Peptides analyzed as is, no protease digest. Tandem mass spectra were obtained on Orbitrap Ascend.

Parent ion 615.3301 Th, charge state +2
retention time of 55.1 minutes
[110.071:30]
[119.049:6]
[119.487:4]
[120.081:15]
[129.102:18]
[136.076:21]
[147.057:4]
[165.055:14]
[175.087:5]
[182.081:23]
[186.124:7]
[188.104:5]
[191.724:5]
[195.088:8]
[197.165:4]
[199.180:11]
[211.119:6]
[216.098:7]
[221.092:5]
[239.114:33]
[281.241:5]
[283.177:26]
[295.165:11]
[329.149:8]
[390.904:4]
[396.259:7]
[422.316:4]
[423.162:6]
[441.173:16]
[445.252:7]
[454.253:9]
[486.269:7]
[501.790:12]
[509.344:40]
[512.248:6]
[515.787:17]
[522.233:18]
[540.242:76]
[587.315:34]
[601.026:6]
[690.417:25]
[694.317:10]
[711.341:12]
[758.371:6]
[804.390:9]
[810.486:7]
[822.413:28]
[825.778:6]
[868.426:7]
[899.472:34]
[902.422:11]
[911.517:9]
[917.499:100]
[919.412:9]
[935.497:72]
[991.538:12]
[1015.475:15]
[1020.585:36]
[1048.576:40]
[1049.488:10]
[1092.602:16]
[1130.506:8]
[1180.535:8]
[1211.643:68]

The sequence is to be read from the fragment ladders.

The precursor has m/z 615.3301 and charge 2+, which gives a neutral mass of 1228.646 Da.

y ladder, read from the C-terminal end, beginning with water plus a proton (19.018):
y1 182.081: +163.063 = Y
y2 295.165: +113.084 = L/I
y? 690.417: +395.252 = a gap of unknown composition
y? 991.538: +301.121 = a gap consistent with D + W
y? 1092.602: +101.064 = T
Gap from the last y ion to MH+: 137.05 = H

We read the b series from the N-terminus, starting from a proton (1.007):
b2 239.114: +238.107 = a gap consistent with H + T
b4 441.173: +202.059 = a gap consistent with A + M, or C + V, or D + S
b5 540.242: +99.069 = V
b7 694.317: +154.075 = a gap consistent with G + P
b8 822.413: +128.096 = K
b9 935.497: +113.084 = L/I
b10 1048.576: +113.079 = L/I
MH+ - H2O - last b ion: 163.07 = Y

The steps fix HT<202.059>V<154.075>KLLY, where a mass stands for residues that they leave open. Any L could be I.

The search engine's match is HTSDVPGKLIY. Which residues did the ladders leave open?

202.059: SD, 202.059 by calculation
154.075: PG, 154.074 by calculation
Whole peptide: calculated 1228.645 Da, measured 1228.646.

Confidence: confident, 99%
Fragment ions:
182.081 → y1
295.165 → y2
690.417 → y6
991.538 → y9
1092.602 → y10
239.114 → b2
441.173 → b4
540.242 → b5
694.317 → b7
822.413 → b8
935.497 → b9
1048.576 → b10
423.162 → b4-18
522.233 → b5-18
804.390 → b8-18
515.787 → b10-18^2
211.119 → a2
512.248 → a5
1020.585 → a10
186.124 → internal GK
283.177 → internal PGK
396.259 → internal PGKL
509.344 → internal PGKLI
110.071 → immonium H
136.076 → immonium Y